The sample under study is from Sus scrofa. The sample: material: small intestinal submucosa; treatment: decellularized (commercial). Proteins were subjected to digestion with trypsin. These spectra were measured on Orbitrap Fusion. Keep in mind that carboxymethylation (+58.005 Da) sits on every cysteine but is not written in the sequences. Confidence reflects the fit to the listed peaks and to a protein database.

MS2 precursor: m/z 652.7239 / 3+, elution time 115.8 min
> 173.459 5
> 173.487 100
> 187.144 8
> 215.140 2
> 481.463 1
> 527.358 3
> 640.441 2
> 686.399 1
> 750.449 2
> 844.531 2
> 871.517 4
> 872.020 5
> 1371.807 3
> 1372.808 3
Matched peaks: 187.144 y3 2+ +IIK | 527.358 y5 +GP | 640.441 y6 +L | 844.531 y8 +GF | 1371.807 y12 | 686.399 y12 2+ | 750.449 y13 2+ +K | 871.517 y15 2+ +IE | 215.140 b2 +TI | 872.020 y15 2+ iso1 | 1372.808 y12 iso1
Proposed peptides:
- TIIEKPVW(diox)LGFLGPIIK: 35%
Observed mass: 1955.150 Da